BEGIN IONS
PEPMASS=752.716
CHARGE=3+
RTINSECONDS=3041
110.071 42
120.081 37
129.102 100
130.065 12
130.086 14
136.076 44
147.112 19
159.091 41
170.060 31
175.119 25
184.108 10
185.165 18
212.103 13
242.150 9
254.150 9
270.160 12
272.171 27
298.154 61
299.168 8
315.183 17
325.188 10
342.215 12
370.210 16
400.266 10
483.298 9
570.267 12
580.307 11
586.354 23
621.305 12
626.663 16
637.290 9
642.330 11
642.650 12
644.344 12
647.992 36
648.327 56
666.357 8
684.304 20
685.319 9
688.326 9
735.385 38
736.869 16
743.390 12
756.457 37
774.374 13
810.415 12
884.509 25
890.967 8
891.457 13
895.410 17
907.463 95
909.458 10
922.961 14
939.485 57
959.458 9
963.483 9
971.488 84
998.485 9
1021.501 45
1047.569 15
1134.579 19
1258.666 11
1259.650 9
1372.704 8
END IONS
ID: WKPPM[+15.9949]IDNPNYQGIWKPR
ID confidence: 99%
Molecular formula: C105H154N28O26S | Calculated mass: 2255.1310 Da | Explained intensity: 45% | Bonds covered: 11 of 17 | From protein: Calnexin (Canx, P35564) | Protein's organism: Mus musculus | Precursor neutral mass: 2255.126 Da
Assignments:
175.12: y1
272.17: y2
400.27: y3
586.35: y4
756.46: y6
884.51: y7
1047.57: y8
1258.67: y10
1372.70: y11
922.96: y15++
971.49: y16++
647.99: y16+++
315.18: b2
998.49: b8
370.21: y6-NH3++
890.97: y15-CH4SO++
939.49: y16-CH4SO++
298.15: b2-NH3
684.30: internal-PPM[+15.9949]IDN
136.08: immonium Y
159.09: immonium W
648.33: y16+++ iso1

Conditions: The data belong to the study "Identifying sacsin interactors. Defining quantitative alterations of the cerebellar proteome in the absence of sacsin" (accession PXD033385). Organisms in this study: Homo sapiens and Mus musculus. Digestion of the proteins employed trypsin. Fragmentation was carried out by HCD.